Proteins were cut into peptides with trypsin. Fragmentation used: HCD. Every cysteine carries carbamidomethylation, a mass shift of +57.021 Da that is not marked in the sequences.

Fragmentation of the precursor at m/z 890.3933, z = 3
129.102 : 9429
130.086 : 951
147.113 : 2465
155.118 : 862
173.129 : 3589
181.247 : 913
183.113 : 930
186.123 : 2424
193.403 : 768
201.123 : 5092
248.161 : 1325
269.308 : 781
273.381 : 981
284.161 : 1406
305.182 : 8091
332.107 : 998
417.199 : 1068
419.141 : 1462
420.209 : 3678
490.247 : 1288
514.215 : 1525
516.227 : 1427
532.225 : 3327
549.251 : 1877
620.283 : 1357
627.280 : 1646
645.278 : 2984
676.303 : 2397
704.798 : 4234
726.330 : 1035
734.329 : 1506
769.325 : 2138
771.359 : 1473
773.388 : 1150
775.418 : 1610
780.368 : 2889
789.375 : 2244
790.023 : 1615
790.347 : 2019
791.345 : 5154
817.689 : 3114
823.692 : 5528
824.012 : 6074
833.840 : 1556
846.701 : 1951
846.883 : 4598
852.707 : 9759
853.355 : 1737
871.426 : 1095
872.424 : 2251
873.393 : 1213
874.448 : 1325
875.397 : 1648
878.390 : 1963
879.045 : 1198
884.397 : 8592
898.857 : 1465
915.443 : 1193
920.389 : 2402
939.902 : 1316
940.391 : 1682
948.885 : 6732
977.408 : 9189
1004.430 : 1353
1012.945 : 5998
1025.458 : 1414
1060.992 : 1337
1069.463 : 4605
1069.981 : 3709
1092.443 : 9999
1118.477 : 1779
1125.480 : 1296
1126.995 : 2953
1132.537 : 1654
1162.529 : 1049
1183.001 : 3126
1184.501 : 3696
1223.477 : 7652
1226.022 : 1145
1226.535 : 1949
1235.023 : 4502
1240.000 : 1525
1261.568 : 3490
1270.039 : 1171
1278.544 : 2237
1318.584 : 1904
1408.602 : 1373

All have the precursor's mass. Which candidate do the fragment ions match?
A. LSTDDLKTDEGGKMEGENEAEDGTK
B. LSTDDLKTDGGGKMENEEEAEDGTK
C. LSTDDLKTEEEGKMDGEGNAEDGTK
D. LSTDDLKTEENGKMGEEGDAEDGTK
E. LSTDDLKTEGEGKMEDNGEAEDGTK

C, peptide LSTDDLKTEEEGKMDGEGNAEDGTK. Matched b and y ions by option: 20 for A, 21 for B, 38 for C, 23 for D and 23 for E.

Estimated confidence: 99%
Labelled peaks: 129.102 = y1-H2O | 130.086 = y1-NH3 | 147.113 = y1 | 173.129 = a2 | 183.113 = b2-H2O | 186.123 = int GK | 201.123 = b2 | 248.161 = y2 | 284.161 = b3-H2O | 305.182 = y3 | 332.107 = int TDD | 417.199 = b4 | 419.141 = int STDD | 420.209 = y4 | 514.215 = b5-H2O | 532.225 = b5 | 549.251 = y5 | 620.283 = y6 | 676.303 = y13^2 | 704.798 = y14^2 | 734.329 = y7 | 769.325 = y15^2 | 780.368 = b14-H2O^2 | 789.375 = b14^2 | 791.345 = y8 | 823.692 = y23^3 | 833.840 = y16^2 | 846.883 = b15^2 | 874.448 = b8 | 875.397 = b16^2 | 884.397 = parent-H2O^3 | 920.389 = y9 | 939.902 = b17^2 | 940.391 = y18-NH3^2 | 948.885 = y18^2 | 977.408 = y10 | 1004.430 = y19-NH3^2 | 1012.945 = y19^2 | 1025.458 = b19^2 | 1069.463 = y20^2 | 1092.443 = y11 | 1118.477 = y21-NH3^2 | 1125.480 = b21^2 | 1126.995 = y21^2 | 1132.537 = b10 | 1183.001 = b22^2 | 1184.501 = y22^2 | 1223.477 = y12 | 1226.022 = y23-H2O^2 | 1226.535 = y23-NH3^2 | 1235.023 = y23^2 | 1261.568 = b11 | 1270.039 = y24-NH3^2 | 1278.544 = y24^2 | 1318.584 = b12 | 1408.602 = y14